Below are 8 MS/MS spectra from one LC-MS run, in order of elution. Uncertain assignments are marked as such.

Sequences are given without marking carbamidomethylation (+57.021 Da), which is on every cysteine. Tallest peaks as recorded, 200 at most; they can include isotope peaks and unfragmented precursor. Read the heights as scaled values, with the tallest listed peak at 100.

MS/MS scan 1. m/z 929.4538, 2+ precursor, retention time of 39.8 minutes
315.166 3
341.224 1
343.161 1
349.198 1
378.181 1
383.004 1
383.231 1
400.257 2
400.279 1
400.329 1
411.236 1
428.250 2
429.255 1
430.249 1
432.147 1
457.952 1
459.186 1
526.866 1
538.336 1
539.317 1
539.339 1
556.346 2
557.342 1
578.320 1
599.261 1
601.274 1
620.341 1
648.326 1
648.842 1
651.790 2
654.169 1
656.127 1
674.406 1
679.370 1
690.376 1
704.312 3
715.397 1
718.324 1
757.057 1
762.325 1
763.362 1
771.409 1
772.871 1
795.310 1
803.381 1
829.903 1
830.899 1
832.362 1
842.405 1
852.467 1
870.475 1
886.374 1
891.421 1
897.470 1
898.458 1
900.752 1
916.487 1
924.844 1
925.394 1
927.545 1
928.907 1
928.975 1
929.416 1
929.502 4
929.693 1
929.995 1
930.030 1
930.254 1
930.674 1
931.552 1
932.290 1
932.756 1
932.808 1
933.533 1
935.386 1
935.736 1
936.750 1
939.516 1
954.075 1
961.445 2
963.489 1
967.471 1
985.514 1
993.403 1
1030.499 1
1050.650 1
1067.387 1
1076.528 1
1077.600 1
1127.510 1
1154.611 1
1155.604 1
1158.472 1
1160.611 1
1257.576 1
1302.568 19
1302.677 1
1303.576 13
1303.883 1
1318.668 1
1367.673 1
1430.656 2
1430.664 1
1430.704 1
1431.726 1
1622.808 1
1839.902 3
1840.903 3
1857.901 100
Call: LSNLKPEDSAVYYCAK - highly likely
Peak assignments: y3 = 378.181 | y5 = 704.312 | y6 = 803.381 | y8 = 961.445 | y11 = 1302.568 | y11^2 = 651.790 | y12 = 1430.656 | b3 = 315.166 | b4 = 428.250 | b5 = 556.346 | b8 = 897.470 | b11 = 1154.611 | b5-H2O = 538.336 | b5-NH3 = 539.317 | b9-NH3 = 967.471 | a4 = 400.257 | prec = 1857.901 | b4 M+1 = 429.255 | y11 M+1 = 1303.576

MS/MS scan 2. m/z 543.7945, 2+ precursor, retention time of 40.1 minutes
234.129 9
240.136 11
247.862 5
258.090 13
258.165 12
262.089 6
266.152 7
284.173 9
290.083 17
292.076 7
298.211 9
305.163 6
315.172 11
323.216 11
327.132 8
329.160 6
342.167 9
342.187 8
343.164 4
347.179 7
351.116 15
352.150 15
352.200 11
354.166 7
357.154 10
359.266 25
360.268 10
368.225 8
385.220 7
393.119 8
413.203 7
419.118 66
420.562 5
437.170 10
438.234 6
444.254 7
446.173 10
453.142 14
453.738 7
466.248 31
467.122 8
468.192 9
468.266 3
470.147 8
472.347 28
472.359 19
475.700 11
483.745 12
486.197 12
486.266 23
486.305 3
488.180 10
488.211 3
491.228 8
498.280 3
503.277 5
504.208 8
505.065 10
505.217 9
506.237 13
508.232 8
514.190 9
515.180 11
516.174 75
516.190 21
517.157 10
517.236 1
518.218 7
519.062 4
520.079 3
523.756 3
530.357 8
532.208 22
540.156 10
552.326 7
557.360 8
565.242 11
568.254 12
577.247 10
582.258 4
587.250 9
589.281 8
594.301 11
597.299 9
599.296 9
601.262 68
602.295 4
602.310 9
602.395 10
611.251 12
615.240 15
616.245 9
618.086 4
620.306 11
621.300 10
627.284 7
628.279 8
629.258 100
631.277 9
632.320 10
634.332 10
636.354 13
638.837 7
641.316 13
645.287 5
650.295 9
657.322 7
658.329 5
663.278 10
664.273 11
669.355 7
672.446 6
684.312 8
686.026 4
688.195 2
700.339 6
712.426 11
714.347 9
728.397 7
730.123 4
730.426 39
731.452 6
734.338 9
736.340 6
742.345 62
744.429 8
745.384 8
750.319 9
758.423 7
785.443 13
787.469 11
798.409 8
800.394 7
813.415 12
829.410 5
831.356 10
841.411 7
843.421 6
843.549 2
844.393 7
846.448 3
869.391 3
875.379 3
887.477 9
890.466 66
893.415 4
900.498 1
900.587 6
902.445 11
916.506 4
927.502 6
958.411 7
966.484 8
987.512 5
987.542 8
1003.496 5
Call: VPCEEILVK - more likely than not; or VPCEEIIVK - less likely
The I/L forms fit the peaks equally well.
Peak assignments, taking the likeliest candidate: y3 = 359.266 | y4 = 472.347 | y6 = 730.426 | y7 = 890.466 | y8 = 987.512 | b3 = 357.154 | b4 = 486.197 | b5 = 615.240 | b7 = 841.411 | y6-H2O = 712.426 | b4-H2O = 468.192 | a3 = 329.160 | a7 = 813.415 | y3 M+1 = 360.268 | b5 M+1 = 616.245

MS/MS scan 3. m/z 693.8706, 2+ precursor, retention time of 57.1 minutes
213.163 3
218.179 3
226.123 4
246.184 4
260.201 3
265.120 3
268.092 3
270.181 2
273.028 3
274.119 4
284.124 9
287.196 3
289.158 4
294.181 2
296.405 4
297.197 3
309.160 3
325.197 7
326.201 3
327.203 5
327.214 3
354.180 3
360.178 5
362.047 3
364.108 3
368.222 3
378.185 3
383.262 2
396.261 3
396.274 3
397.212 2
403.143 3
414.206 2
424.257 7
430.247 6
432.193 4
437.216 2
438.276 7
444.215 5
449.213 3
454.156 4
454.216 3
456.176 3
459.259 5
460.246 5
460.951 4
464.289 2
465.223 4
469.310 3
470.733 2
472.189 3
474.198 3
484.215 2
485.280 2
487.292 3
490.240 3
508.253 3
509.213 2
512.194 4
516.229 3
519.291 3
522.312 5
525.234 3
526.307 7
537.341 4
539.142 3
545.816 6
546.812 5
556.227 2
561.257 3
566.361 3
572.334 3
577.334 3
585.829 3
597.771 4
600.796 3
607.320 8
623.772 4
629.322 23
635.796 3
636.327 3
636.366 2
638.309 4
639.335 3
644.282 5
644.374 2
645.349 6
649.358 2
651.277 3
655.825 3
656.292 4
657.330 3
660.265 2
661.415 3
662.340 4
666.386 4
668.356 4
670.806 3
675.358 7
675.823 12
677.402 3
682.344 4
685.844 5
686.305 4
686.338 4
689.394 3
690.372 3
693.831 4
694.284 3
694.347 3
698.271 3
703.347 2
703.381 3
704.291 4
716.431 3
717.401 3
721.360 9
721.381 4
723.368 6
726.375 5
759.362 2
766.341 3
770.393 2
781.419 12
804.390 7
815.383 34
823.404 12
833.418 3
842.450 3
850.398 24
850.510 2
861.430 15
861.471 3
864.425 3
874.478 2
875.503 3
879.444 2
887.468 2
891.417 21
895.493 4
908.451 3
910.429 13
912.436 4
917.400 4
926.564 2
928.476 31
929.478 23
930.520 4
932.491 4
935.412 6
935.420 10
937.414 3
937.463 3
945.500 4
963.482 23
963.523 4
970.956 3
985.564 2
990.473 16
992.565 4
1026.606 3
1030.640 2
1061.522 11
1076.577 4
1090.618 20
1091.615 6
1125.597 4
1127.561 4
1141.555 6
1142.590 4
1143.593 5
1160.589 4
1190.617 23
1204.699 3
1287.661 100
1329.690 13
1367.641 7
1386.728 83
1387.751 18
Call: VPGGIIEDSCVLK - almost certain
Peak assignments: y2 = 260.201 | y4 = 519.291 | y6 = 721.360 | y7 = 850.398 | y8 = 963.482 | y9 = 1076.577 | y11 = 1190.617 | y12 = 1287.661 | b5 = 424.257 | b6 = 537.341 | b7 = 666.386 | b8 = 781.419 | b11 = 1127.561 | y6-H2O = 703.347 | a5 = 396.261 | int PGGII = 438.276

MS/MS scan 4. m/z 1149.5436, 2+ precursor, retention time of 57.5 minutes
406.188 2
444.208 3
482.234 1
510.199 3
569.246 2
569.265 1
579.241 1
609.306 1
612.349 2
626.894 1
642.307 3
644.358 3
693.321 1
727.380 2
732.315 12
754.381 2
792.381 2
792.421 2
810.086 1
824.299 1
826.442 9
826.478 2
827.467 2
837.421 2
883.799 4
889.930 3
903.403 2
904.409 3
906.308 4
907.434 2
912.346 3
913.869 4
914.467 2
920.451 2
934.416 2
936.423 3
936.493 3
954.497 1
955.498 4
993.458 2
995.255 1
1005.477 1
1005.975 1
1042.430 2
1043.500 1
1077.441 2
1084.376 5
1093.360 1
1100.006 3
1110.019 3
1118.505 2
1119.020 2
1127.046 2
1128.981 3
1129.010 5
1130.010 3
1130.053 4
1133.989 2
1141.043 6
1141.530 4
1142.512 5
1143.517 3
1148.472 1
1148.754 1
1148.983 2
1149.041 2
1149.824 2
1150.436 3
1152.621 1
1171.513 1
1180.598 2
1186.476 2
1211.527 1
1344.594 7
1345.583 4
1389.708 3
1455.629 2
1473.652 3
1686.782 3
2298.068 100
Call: VTLNGQNVQPEDTAVYYCAR - highly likely
Peak assignments: y3 = 406.188 | y4 = 569.246 | y5 = 732.315 | y9 = 1118.505 | y11 = 1344.594 | y19^2 = 1100.006 | b7 = 727.380 | b8 = 826.442 | b9 = 954.497 | b11 = 1180.598 | y12-NH3 = 1455.629 | b9-H2O = 936.493 | prec-NH3^2 = 1141.043

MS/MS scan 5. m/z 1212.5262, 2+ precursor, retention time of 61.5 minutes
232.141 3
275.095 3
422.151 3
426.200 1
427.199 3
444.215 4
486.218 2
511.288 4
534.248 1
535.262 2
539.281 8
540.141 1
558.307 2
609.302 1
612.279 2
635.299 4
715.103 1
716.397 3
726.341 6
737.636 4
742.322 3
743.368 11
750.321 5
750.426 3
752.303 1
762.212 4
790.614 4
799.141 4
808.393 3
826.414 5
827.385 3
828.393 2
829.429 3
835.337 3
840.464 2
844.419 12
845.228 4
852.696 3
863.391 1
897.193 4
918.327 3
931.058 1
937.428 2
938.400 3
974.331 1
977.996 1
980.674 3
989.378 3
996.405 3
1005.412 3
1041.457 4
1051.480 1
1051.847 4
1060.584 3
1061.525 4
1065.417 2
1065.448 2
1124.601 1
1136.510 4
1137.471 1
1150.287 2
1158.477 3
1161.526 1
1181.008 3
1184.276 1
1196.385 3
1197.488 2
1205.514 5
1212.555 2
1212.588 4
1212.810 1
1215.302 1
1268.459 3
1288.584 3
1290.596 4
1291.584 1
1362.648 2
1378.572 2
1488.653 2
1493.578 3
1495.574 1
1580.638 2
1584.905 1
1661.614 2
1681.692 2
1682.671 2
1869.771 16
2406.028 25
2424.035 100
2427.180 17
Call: DNLTLWTSDNQAEGEDTEETR - almost certain
Peak assignments: y4 = 534.248 | y5 = 635.299 | y6 = 750.321 | y9 = 1065.448 | y12 = 1378.572 | y13 = 1493.578 | y14 = 1580.638 | y15 = 1681.692 | y18^2 = 1041.457 | b4 = 444.215 | b6 = 743.368 | b7 = 844.419 | b11 = 1288.584 | b13 = 1488.653 | b4-H2O = 426.200 | b5-H2O = 539.281 | b6-NH3 = 726.341 | b7-H2O = 826.414 | b7-NH3 = 827.385 | prec = 2424.035 | b7-NH3 M+1 = 828.393

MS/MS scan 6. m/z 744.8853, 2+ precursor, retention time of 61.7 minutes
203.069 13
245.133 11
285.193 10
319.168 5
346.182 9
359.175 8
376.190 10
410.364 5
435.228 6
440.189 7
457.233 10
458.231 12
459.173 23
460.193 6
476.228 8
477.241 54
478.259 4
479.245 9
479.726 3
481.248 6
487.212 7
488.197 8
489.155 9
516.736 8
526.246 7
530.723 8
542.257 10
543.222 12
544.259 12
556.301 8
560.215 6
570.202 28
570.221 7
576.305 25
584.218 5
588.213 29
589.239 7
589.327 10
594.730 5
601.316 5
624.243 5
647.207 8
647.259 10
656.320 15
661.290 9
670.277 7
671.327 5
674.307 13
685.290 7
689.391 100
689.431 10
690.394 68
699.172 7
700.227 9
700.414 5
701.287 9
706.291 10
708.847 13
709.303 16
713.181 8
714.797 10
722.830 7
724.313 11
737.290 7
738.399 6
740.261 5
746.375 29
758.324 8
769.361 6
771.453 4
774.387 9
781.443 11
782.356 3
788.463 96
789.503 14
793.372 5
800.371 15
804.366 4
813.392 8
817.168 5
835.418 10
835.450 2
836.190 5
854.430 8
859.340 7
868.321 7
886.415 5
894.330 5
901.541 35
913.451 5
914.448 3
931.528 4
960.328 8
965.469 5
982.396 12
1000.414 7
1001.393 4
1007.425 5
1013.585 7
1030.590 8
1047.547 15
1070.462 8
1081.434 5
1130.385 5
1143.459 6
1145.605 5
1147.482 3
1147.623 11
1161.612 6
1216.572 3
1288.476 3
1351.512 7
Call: EDVDEIVLVGGSTR - almost certain
Peak assignments: y5 = 477.241 | y6 = 576.305 | y7 = 689.391 | y8 = 788.463 | y9 = 901.541 | y10 = 1030.590 | y11 = 1145.605 | b4 = 459.173 | b5 = 588.213 | b6 = 701.287 | b7 = 800.371 | b8 = 913.451 | b5-H2O = 570.202 | b7-H2O = 782.356 | a5 = 560.215 | y7 M+1 = 690.394 | b8 M+1 = 914.448

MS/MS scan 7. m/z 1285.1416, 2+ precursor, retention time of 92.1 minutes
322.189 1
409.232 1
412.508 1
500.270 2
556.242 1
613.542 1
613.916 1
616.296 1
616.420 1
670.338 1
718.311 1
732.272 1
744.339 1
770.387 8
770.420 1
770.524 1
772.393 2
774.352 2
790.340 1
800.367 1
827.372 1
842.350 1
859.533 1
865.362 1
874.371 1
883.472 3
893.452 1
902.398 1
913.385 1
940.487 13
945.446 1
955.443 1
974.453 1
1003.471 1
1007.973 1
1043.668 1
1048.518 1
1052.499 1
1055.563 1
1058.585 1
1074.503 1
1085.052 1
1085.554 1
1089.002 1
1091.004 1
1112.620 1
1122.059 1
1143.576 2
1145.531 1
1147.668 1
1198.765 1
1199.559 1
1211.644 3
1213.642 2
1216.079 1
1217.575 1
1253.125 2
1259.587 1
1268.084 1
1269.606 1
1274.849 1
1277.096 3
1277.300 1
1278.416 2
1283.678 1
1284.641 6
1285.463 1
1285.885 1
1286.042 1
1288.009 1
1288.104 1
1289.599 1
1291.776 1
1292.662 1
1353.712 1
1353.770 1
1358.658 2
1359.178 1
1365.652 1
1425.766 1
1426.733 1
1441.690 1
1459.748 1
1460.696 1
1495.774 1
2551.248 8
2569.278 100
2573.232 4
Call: ATLDVDETGATAAAATGIGITLM[+15.9949]SFR - highly likely
Peak assignments: y2 = 322.189 | y6 = 770.387 | y7 = 883.472 | y8 = 940.487 | y11 = 1211.644 | y13 = 1353.712 | y15 = 1495.774 | y22^2 = 1085.052 | b5 = 500.270 | b7 = 744.339 | b9 = 902.398 | b11 = 1074.503 | b12 = 1145.531 | b15 = 1358.658 | b8-H2O = 827.372 | b10-H2O = 955.443 | b14-H2O = 1269.606 | b16-H2O = 1441.690 | prec = 2569.278 | y22^2 M+1 = 1085.554

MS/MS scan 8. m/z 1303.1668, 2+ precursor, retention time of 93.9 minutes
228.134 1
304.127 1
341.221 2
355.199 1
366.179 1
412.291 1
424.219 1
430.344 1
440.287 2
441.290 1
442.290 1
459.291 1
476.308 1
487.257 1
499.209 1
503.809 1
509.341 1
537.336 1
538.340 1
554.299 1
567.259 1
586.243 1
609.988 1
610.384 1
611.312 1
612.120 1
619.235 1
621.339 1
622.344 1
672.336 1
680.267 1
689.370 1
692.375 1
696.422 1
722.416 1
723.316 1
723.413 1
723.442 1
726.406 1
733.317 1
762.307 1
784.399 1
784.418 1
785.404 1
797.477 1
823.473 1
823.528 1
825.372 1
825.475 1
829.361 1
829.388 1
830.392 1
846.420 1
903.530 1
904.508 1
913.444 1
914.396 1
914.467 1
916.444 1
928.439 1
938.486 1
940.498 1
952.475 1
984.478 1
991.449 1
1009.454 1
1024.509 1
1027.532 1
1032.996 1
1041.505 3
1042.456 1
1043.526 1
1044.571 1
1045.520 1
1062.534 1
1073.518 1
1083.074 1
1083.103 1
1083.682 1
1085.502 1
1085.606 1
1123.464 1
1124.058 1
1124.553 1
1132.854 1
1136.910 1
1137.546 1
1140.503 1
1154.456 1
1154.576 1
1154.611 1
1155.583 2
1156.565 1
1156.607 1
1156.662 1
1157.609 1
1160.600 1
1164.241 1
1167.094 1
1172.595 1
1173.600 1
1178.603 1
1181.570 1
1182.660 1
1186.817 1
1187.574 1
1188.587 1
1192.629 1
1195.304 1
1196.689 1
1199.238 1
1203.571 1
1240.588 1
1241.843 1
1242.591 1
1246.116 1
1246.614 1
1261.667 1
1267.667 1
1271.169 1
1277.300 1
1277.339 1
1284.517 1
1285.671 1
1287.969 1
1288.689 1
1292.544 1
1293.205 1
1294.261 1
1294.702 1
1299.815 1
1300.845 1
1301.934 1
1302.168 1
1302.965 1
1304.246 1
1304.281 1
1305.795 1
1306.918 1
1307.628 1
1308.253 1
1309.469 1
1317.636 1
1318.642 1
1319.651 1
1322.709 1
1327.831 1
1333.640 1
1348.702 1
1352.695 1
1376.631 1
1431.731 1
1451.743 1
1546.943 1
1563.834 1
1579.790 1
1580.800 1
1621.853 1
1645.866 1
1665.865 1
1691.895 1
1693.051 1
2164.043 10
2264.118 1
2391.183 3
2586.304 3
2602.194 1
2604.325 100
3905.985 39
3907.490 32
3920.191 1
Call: QVLTSSVLASTSSSPLSTPSSSAAPSR - about even
Peak assignments: y12 = 1160.600 | y15 = 1431.731 | y23 = 2164.043 | b2 = 228.134 | b3 = 341.221 | b13 = 1261.667 | b14 = 1348.702 | b17 = 1645.866 | y23-H2O^2 = 1073.518 | y24-H2O^2 = 1124.058 | b12-H2O = 1156.607 | b12-NH3 = 1157.609 | y24-H2O^2 M+1 = 1124.553
Apparently also in the isolation window: LVQVPANTDSFLYLGAEYM[+15.9949]SIVR, 2+, precursor 1301.66. Ions: b4 = 440.287 | b5 = 537.336 | y5 = 621.339 | b7 = 722.416 | y6 = 784.399 | y7 = 913.444 | y8 = 984.478 | y9 = 1041.505 | b11 = 1172.595 | b12 = 1285.671

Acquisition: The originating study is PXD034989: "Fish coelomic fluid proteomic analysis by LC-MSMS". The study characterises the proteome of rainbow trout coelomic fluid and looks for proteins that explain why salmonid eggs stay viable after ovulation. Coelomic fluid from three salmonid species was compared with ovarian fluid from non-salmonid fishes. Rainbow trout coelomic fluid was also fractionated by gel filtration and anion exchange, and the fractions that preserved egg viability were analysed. Proteolysis was carried out with trypsin. The mass spectrometer used for acquisition was timsTOF Pro.